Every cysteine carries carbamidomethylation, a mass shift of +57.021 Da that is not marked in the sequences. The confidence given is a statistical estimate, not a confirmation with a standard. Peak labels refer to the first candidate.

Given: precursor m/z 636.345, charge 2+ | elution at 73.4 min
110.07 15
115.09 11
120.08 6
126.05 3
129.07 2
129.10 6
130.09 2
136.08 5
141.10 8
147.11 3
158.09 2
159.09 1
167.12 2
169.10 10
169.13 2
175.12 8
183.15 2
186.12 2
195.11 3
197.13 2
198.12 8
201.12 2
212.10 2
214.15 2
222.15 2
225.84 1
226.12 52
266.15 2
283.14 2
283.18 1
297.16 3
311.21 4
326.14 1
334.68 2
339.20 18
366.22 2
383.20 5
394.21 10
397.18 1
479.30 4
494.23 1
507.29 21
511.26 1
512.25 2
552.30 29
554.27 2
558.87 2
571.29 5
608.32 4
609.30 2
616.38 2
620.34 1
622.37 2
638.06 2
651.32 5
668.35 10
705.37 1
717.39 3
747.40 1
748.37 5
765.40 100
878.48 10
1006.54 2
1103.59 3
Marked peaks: 175.12 -> y1 +R; 668.35 -> y6; 334.68 -> y6^2; 765.40 -> y7 +P; 383.20 -> y7^2; 878.48 -> y8 +I; 1006.54 -> y9 +Q; 1103.59 -> y10 +P; 552.30 -> y10^2; 169.10 -> b2 +PA; 266.15 -> b3 +P; 394.21 -> b4 +Q; 507.29 -> b5 +I; 158.09 -> y1-NH3; 554.27 -> y5-NH3; 651.32 -> y6-NH3; 748.37 -> y7-NH3; 141.10 -> a2; 479.30 -> a5; 167.12 -> internal-PP-CO; 195.11 -> internal-PP; 198.12 -> internal-PQ-CO; 212.10 -> internal-PN; 226.12 -> internal-PQ; 297.16 -> internal-APQ; 339.20 -> internal-PQI; 397.18 -> internal-PNNA
Suggested sequence: PAPQIPPPNNAR
ID confidence: firm, 99%
Other contenders: none in contention
Formula: C56H90N18O16; Bonds covered: 6 of 11; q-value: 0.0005; Neutral mass: 1270.675 Da; Peptide ends: one end was not made by the enzyme

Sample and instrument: Taxonomy: Homo sapiens. Conditions of this sample: strain: Expi293F; material: purified recombinant PBAF complex bound to acetylated nucleosome; treatment: DSS cross-linking with ADP-BeF3. Proteins were proteolysed with trypsin. Peptides were fragmented with HCD and the spectra were recorded on Q Exactive.